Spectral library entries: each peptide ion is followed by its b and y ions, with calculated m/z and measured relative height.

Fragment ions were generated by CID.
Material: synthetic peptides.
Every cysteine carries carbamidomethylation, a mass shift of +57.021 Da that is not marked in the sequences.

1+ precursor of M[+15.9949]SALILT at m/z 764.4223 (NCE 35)
235.075	4	b2
306.112	9	b3
419.196	26	b4
459.318	2	y4
530.355	1	y5
532.280	73	b5
617.387	11	y6
645.364	100	b6

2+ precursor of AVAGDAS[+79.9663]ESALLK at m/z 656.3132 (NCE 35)
242.150	5	b3
260.197	6	y2
299.171	2	b4
330.700	2	y6^2
373.281	6	y3
414.198	5	b5
444.318	6	y4
485.235	6	b6
507.231	2	y9^2
531.350	9	y5
535.742	3	y10^2
571.260	100	y11^2
620.795	8	y12^2
827.391	11	y7
868.308	1	b9
898.428	7	y8
939.346	1	b10
1013.455	4	y9
1052.430	4	b11
1070.477	22	y10
1141.514	16	y11
1165.514	7	b12

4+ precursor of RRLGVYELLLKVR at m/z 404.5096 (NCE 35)
175.119	17	y1
201.645	2	y3^2
242.161	2	b4^2
258.187	15	y4^2
274.187	27	y2
314.729	8	y5^2
367.557	4	b9^3
371.271	31	y6^2
373.227	12	b6^2
437.748	83	b7^2
480.973	12	b12^3
486.977	2	y12^3
494.290	100	b8^2
515.366	54	y4
517.324	10	y8^2
550.832	67	b9^2
595.369	4	y10^2
607.374	15	b10^2
628.450	8	y5

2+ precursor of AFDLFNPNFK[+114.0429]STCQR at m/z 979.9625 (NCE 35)
303.178	2	y2
334.140	10	b3
447.224	9	b4
463.208	6	y3
564.256	10	y4
577.772	3	y8^2
594.292	10	b5
626.299	10	y9^2
651.288	40	y5
683.320	8	y10^2
708.335	13	b6
748.862	3	b12^2
756.854	8	y11^2
805.388	6	b7
813.396	19	y12^2
870.910	7	y13^2
893.426	21	y6
919.431	3	b8
944.444	2	y14^2
1040.494	10	y7
1066.499	5	b9
1154.537	5	y8
1251.590	100	y9
1308.637	10	b10
1365.633	39	y10
1395.669	2	b11
1496.717	4	b12
1512.701	8	y11
1784.806	2	b14

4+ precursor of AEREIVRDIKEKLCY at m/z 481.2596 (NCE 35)
182.081	14	y1
201.087	2	b2
243.619	2	b4^2
323.842	3	b8^3
342.112	8	y2
349.695	9	b6^2
357.188	5	b3
404.235	3	b10^3
408.885	2	y9^3
420.718	30	y6^2
427.746	39	b7^2
441.908	2	y10^3
447.249	5	b11^3
455.196	7	y3
485.259	19	b8^2
486.231	7	b4
489.947	2	b12^3
522.617	3	y12^3
527.642	8	b13^3
541.801	14	b9^2
574.650	22	y13^3
580.986	100	b14^3
583.291	12	y4
599.315	9	b5
605.849	15	b10^2
612.824	10	y9^2
617.665	2	y14^3
662.358	3	y10^2
670.370	5	b11^2
698.383	14	b6
712.333	99	y5
734.418	1	b12^2
790.960	2	b13^2
840.428	9	y6

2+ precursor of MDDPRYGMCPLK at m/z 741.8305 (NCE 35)
357.250	2	y3
561.283	100	y9^2
612.236	1	b10^2
618.797	5	y10^2
648.321	2	y5
705.342	2	y6
868.406	1	y7
1126.411	3	b9
1336.548	1	b11

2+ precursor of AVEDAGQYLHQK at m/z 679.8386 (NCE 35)
275.171	15	y2
300.155	3	b3
408.722	1	y6^2
412.230	42	y3
415.182	11	b4
437.233	3	y7^2
472.751	18	y8^2
486.219	10	b5
525.314	30	y4
530.265	27	y9^2
542.757	4	b10^2
543.241	6	b6
594.786	84	y10^2
606.786	1	b11^2
644.320	12	y11^2
671.299	37	b7
688.378	35	y5
816.436	18	y6
834.363	12	b8
873.458	100	y7
944.495	48	y8
947.447	17	b9
1059.522	37	y9
1084.506	46	b10
1188.564	32	y10
1212.564	17	b11

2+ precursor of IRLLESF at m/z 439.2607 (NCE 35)
166.086	54	y1
253.118	86	y2
270.192	18	b2
313.205	1	b5^2
356.721	12	b6^2
382.161	23	y3
383.277	8	b3
495.245	3	y4
496.361	50	b4
608.329	19	y5
625.403	100	b5
712.435	84	b6
764.430	2	y6

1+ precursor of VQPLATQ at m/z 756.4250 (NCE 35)
319.161	1	y3
438.271	3	b4
509.308	18	b5
529.298	100	y5
610.356	19	b6

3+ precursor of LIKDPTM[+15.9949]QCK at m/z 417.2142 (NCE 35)
227.175	8	b2
334.703	2	b6^2
390.673	2	y6^2
512.234	100	y8^2
568.776	25	y9^2
582.237	4	y4
780.338	2	y6
895.365	1	y7

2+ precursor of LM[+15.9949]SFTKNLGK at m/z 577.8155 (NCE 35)
204.134	9	y2
261.127	22	b2
317.218	9	y3
348.159	9	b3
431.261	22	y4
447.756	22	y8^2
495.227	9	b4
504.763	9	b9^2
521.273	52	y9^2
559.356	65	y5
660.404	35	y6
724.370	4	b6
807.472	17	y7
838.413	4	b7
894.504	100	y8
951.497	13	b8
1008.518	17	b9

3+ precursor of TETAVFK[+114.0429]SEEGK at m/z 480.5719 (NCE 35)
204.134	8	y2
231.098	21	b2
231.613	2	y4^2
332.145	2	b3
333.177	5	y3
396.198	14	y6^2
403.182	3	b4
446.232	3	b7^2
462.219	10	y4
469.733	26	y7^2
489.748	1	b8^2
502.251	6	b5
519.267	11	y8^2
549.251	34	y5
554.785	11	y9^2
605.309	100	y10^2
618.791	3	b10^2
649.319	3	b6
669.830	5	y11^2
791.389	5	y6
938.458	4	y7

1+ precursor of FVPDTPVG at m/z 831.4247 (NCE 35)
272.160	7	y3
373.208	4	y4
560.271	21	b5
585.288	100	y6
657.324	3	b6
756.393	6	b7